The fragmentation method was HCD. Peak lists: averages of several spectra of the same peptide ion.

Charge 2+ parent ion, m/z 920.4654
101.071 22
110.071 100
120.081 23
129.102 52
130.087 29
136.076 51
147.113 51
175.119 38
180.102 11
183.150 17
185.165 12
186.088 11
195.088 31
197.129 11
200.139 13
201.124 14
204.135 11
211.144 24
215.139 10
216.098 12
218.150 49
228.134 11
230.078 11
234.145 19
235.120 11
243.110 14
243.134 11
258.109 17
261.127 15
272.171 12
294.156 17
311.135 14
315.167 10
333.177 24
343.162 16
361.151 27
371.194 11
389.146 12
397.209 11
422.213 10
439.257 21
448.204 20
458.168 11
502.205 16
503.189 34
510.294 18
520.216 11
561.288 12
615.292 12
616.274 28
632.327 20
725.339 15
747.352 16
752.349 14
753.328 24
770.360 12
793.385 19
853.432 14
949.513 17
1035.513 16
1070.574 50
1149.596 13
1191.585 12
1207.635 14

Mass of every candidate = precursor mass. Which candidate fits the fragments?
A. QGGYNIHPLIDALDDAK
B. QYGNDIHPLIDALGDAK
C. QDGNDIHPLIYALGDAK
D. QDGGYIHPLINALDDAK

Choice A (QGGYNIHPLIDALDDAK).

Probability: 99%
Peak labels: [(147.113, "y1 +K"), (218.150, "y2 +A"), (333.177, "y3 +D"), (448.204, "y4 +D"), (561.288, "y5 +L"), (632.327, "y6 +A"), (747.352, "y7 +D"), (1070.574, "y10 +PLI"), (1207.635, "y11 +H"), (186.088, "b2 +QG"), (243.110, "b3 +G"), (520.216, "b5 +YN"), (770.360, "b7 +IH"), (129.102, "y1-H2O"), (130.087, "y1-NH3"), (200.139, "y2-H2O"), (201.124, "y2-NH3"), (315.167, "y3-H2O"), (422.213, "y8-NH3++"), (389.146, "b4-NH3"), (502.205, "b5-H2O"), (503.189, "b5-NH3"), (615.292, "b6-H2O"), (616.274, "b6-NH3"), (752.349, "b7-H2O"), (753.328, "b7-NH3"), (1191.585, "b11-NH3"), (101.071, "a1"), (183.150, "internal PL-CO"), (211.144, "internal PL"), (228.134, "internal NI"), (235.120, "internal HP"), (439.257, "internal PLID"), (510.294, "internal PLIDA"), (110.071, "imm(H)"), (136.076, "imm(Y)")]